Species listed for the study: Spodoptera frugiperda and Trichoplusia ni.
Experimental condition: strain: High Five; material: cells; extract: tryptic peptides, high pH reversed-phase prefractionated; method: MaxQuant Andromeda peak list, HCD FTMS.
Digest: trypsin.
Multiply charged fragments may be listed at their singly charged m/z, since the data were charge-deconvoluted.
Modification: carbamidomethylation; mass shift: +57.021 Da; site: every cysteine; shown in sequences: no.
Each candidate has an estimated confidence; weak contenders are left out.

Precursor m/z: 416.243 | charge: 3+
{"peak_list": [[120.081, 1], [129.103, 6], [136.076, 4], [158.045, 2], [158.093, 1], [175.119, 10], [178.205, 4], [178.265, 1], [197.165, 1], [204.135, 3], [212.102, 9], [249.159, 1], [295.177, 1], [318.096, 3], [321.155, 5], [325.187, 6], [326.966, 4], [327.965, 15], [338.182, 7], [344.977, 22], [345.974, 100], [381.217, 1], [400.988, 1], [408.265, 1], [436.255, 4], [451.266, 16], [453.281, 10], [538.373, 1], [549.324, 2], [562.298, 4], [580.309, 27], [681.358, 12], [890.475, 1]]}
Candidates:
* KLPNLTEIYR (99%)
Mods: none
Chemical formula: C57H95N15O16
Monoisotopic mass: 1245.7081 Da
Intensity explained: 37%
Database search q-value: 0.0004
Protein's organism: Trichoplusia ni
Precursor neutral mass: 1245.707 Da
Residues the ladder does not order: K1-N4
Identified fragments:
175.12: y1 +R
338.18: y2 +Y
451.27: y3 +I
580.31: y4 +E
681.36: y5 +T
453.28: b4
158.09: y1-NH3
321.16: y2-NH3
562.30: y4-H2O
890.48: y7-H2O
436.26: b4-NH3
325.19: int. LPN
136.08: immonium Y